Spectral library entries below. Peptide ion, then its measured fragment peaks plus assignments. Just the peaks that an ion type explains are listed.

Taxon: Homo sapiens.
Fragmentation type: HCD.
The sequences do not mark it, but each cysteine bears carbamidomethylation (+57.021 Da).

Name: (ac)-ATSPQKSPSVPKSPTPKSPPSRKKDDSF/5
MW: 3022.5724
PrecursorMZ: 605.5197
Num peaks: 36
114.05 8 b1+
120.08 8 imm. F
166.09 12 y1+
197.09 15 b2-H2O+
215.10 15 b2+
253.12 6 y2+
284.12 21 b3-H2O+
302.13 6 b3+
313.19 7 internal KSP
354.21 6 internal PQK
441.25 5 internal SPQK
454.72 6 b9-H2O++
496.93 13 y13+++
545.29 12 y25^5
545.49 28 y25^5 M+1
545.70 17 y25^5 M+2
545.89 7 y25^5 M+3
588.80 15 y10++
601.92 12 p-H2O^5
602.12 38 p-NH3^5
602.32 41 p-NH3^5 M+1
602.51 14 p-NH3^5 M+2
632.32 13 y11++
634.67 5 y17+++
667.02 100 y18+++
681.36 65 b20+++
742.37 19 b7+
744.89 21 y13++
761.41 12 y21+++
761.74 19 y21+++ M+1
833.12 6 y23+++
843.94 17 y15++
887.46 24 y16++
908.44 18 b9-H2O+
926.45 22 b9+
1025.53 7 b10+
Certainty: 99%

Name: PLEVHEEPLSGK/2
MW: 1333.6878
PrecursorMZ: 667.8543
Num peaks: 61
110.07 13 imm. H
129.10 36 y1-H2O+
130.09 10 y1-NH3+
147.11 16 y1+
183.15 77 a2+
186.12 8 y2-H2O+
187.11 3 y2-NH3+
201.12 5 internal LS
204.14 38 y2+
211.14 55 b2+
237.13 3 internal VH
243.13 8 internal LE
267.11 6 internal HE
273.16 3 y3-H2O+
291.17 58 y3+
312.19 3 a3+
340.19 100 b3+
342.20 2 internal LEV
348.17 3 internal EVH-H2O
366.18 9 internal EVH
378.14 6 internal HEE-H2O
396.15 13 internal HEE
404.25 7 y4+
411.26 16 a4+
417.70 6 b7++
439.26 35 b4+
448.73 31 y8++
466.23 14 b8++
483.30 6 y5-H2O+
495.22 8 internal EVHE
498.26 15 y9++
501.31 83 y5+
548.32 13 a5+
553.78 20 y10-H2O++
558.30 9 b5-H2O+
562.78 27 y10++
576.32 23 b5+
612.34 12 y6-H2O+
619.33 39 y11++
630.35 24 y6+
658.85 18 p-H2O++
677.37 3 a6+
705.36 23 b6+
741.38 10 y7-H2O+
742.37 2 y7-NH3+
759.39 47 y7+
806.40 7 a7+
816.39 6 b7-H2O+
834.40 46 b7+
878.44 6 y8-H2O+
896.45 100 y8+
931.46 6 b8+
995.52 42 y9+
1016.55 5 a9+
1044.54 22 b9+
1106.55 8 y10-H2O+
1113.56 6 b10-H2O+
1124.56 44 y10+
1131.58 9 b10+
1188.60 6 b11+
1237.65 9 y11+
Certainty: 99%

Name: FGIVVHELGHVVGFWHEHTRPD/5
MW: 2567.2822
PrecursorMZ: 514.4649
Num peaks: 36
110.07 15 imm. H
120.08 100 imm. F
143.12 14 internal GI-CO
159.09 4 imm. W
171.11 7 internal GI
171.15 6 internal VV-CO
177.10 8 a2+
185.17 5 internal IV-CO
199.15 2 internal VV
205.10 9 b2+
213.16 4 internal IV
231.10 4 y2+
237.14 5 internal VH
267.11 5 internal HE
270.18 8 internal GIV
313.16 2 y5++
318.18 3 b3+
336.21 2 internal VVH
366.18 3 internal VHE
387.20 3 y3+
417.26 2 b4+
446.21 2 y7++
488.25 8 y4+
539.26 2 y8++
545.30 5 b10++
625.31 14 y5+
635.36 2 b6-H2O+
641.29 11 y10++
685.00 3 y17+++
690.83 11 y11++
718.03 3 y18+++
740.36 3 y12++
754.35 6 y6+
891.41 4 y7+
893.96 2 y15++
952.54 2 b9+
Certainty: 99%

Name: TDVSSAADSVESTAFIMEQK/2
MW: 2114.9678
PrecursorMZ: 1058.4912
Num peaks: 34
129.10 8 y1-H2O+
187.11 24 internal VS
217.08 48 b2+
246.11 7 internal SSA
257.16 7 y2-H2O+
258.14 24 y2-NH3+
275.17 33 y2+
316.15 31 b3+
317.15 9 internal SSAA
385.17 15 b4-H2O+
386.20 12 y3-H2O+
403.18 12 b4+
404.21 26 y3+
472.20 7 b5-H2O+
535.26 100 y4+
543.24 33 b6-H2O+
561.25 8 b6+
614.28 11 b7-H2O+
632.29 13 b7+
648.33 41 y5+
795.40 42 y6+
834.36 9 b9+
866.44 14 y7+
915.40 11 b10-H2O+
1054.53 49 y9+
1165.56 9 y10-H2O+
1183.57 82 y10+
1282.61 34 y11+
1369.65 29 y12+
1370.66 33 y12+ M+1
1484.70 49 y13+
1555.73 46 y14+
1626.76 12 y15+
1783.82 10 y17-NH3+
Certainty: 99%